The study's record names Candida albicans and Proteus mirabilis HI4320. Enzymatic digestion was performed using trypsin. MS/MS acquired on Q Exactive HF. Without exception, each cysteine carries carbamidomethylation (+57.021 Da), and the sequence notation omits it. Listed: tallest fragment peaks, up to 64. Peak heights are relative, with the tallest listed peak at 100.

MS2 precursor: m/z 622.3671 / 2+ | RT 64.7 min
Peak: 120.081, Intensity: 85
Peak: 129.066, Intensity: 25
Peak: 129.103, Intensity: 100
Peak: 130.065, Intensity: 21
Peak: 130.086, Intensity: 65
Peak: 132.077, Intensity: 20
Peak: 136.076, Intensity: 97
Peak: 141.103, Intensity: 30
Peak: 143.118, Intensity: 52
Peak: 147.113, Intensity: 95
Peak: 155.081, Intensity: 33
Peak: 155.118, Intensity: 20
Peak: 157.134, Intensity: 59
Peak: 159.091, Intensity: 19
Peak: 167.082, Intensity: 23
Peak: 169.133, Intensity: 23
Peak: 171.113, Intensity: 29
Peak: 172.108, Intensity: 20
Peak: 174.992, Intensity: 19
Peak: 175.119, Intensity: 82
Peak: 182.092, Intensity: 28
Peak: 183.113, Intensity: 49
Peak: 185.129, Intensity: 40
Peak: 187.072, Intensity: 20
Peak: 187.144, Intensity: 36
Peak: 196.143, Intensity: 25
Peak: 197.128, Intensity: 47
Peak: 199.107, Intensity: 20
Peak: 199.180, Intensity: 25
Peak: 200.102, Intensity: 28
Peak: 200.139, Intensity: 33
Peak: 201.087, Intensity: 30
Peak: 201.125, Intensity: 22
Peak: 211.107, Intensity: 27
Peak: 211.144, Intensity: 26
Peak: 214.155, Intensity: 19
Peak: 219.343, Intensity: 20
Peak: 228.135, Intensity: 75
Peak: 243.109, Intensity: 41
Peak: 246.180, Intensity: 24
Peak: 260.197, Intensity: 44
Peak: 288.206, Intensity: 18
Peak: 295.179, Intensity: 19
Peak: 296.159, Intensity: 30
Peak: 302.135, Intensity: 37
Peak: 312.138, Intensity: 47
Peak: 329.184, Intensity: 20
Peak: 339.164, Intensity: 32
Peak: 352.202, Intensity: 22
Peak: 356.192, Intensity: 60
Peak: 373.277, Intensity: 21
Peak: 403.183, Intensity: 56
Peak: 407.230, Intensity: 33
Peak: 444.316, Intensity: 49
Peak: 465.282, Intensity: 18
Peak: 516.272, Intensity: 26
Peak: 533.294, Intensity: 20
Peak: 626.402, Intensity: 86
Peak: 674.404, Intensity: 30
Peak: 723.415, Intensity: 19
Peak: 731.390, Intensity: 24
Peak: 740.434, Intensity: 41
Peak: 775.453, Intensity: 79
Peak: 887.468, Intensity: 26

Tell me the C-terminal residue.
The residue is lysine (K).

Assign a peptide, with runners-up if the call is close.
INQITTEALIK (prob. 0.99)

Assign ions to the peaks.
[(129.10, "y(1)-H2O"), (130.09, "y(1)-NH3"), (147.11, "y(1)"), (200.14, "a(2)"), (211.11, "b(2)-NH3"), (228.14, "b(2)"), (260.20, "y(2)"), (302.14, "internal TEA"), (339.16, "b(3)-NH3"), (356.19, "b(3)"), (373.28, "y(3)"), (403.18, "internal TTEA"), (444.32, "y(4)"), (674.40, "y(6)"), (775.45, "y(7)")]

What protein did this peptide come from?
Phage protein (PMI3475, B4F2P2, Proteus mirabilis), residues 349 to 359.

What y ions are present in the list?
y1, y2, y3, y4, y6 and y7.